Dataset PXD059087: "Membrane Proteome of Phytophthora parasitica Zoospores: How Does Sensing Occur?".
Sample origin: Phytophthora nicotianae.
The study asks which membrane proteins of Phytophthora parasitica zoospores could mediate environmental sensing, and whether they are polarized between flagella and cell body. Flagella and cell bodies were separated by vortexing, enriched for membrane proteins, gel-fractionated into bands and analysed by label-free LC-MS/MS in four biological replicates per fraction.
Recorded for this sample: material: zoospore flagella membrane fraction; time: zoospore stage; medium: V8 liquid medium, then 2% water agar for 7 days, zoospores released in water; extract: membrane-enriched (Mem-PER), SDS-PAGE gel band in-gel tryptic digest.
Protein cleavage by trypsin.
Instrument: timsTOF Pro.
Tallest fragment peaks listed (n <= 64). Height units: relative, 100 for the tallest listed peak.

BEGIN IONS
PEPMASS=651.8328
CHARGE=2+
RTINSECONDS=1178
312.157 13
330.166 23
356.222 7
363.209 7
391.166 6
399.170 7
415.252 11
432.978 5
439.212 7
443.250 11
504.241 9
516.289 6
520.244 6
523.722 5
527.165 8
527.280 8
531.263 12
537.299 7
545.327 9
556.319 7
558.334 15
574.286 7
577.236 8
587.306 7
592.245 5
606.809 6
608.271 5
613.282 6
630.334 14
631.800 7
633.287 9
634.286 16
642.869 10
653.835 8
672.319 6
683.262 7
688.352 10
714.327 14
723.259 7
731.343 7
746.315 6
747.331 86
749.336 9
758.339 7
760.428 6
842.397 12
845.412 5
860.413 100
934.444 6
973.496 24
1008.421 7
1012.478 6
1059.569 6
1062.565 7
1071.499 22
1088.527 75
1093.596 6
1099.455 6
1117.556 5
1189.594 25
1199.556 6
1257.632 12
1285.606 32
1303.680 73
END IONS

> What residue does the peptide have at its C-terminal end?
Lysine (K).

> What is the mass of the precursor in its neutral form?
Subtract 1.00728 from the m/z and multiply the result by 2: 1301.651 Da.

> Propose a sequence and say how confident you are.
LTDLLNEQNDK
Estimated confidence: confident, 99%

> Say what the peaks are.
312.157 b3-H2O
330.166 b3
443.250 b4
504.241 y4
633.287 y5
747.331 y6
842.397 y7-H2O
860.413 y7
973.496 y8
1071.499 y9-NH3
1088.527 y9